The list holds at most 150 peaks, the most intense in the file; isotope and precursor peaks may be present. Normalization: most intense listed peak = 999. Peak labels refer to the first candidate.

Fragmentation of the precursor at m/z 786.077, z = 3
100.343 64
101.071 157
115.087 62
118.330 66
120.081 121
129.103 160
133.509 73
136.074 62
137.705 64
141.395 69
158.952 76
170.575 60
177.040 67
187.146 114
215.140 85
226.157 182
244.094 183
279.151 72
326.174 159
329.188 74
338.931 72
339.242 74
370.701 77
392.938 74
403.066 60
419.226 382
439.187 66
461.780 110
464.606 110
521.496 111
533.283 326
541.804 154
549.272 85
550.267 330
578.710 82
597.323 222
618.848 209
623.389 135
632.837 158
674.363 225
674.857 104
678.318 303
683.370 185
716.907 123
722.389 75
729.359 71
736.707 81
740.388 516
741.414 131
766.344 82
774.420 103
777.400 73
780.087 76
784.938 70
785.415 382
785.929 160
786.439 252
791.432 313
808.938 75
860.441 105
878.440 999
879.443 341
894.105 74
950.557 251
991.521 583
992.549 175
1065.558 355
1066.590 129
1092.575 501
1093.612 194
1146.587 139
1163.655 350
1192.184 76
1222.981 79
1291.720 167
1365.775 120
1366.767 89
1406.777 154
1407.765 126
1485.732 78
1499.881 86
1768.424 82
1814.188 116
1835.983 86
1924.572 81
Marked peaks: [(419.226, "y_4"), (550.267, "y_5"), (678.318, "y_6"), (878.440, "y_8"), (991.521, "y_9"), (1092.575, "y_10"), (226.157, "b_2"), (339.242, "b_3"), (740.388, "b_7"), (370.701, "b_7(2+)"), (1065.558, "b_10"), (533.283, "b_10(2+)"), (597.323, "b_11(2+)"), (632.837, "b_12(2+)"), (129.103, "y_1-H2O"), (860.441, "y_8-H2O"), (1146.587, "y_11-NH3"), (722.389, "b_7-H2O"), (674.363, "b_13-H2O(2+)"), (774.420, "b_15-H2O(2+)"), (780.087, "precursor-H2O(3+)"), (187.146, "internal TI-CO"), (215.140, "internal TI"), (244.094, "internal DQ"), (326.174, "internal PLD"), (101.071, "Imm-Q"), (879.443, "y_8 13C")]
Sequences that fit:
* PKLGTDQPLDQATISLQMGTNK (prob. 99%)
Bond coverage: 11 of 21 | Protein: Calponin-1 (CNN1, P51911) | Neutral mass: 2355.209 Da

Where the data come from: Organism(s): Homo sapiens. Tandem mass spectra were obtained by HCD.